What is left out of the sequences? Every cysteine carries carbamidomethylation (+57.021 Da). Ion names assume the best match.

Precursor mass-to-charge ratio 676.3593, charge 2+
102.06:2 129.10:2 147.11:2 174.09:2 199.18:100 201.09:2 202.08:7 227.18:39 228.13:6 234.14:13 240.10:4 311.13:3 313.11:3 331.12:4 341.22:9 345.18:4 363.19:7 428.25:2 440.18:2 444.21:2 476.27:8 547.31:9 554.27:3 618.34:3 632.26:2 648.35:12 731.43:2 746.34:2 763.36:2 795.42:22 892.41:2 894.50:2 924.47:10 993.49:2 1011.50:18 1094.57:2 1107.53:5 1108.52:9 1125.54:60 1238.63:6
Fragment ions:
y1+: 147.11
y2+: 234.14
y3+: 363.19
y4+: 476.27
y5+: 547.31
y6+: 648.35
y7+: 795.42
y8+: 924.47
y9+: 1011.50
y10+: 1125.54
y11+: 1238.63
b2+: 227.18
b3+: 341.22
b4+: 428.25
y1-H2O+: 129.10
y3-H2O+: 345.18
y9-H2O+: 993.49
y10-H2O+: 1107.53
y10-NH3+: 1108.52
y10-H2O++: 554.27
a2+: 199.18
internal-NS-CO: 174.09
internal-NS: 202.08
internal-IN: 228.13
internal-NSE-H2O: 313.11
internal-NSE: 331.12
internal-INSE: 444.21
immonium E: 102.06
Candidate: IINSEFTALESK
Certainty: 0.99
Modified residues: none
Explained intensity: 93%
Bonds covered: 11 of 11
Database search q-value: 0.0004
Source protein: Phycobiliprotein ApcE (apcE, Q55544)
Location: 755-766
Residues whose order the peaks leave open: none

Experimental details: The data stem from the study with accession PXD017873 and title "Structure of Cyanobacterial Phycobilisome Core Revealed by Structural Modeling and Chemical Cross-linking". The sample comes from Synechocystis sp. PCC 6803 substr. GT-S. The sample: treatment: BS3 chemical cross-linking. The proteins were cleaved with trypsin. What were the spectra measured on? Q Exactive HF.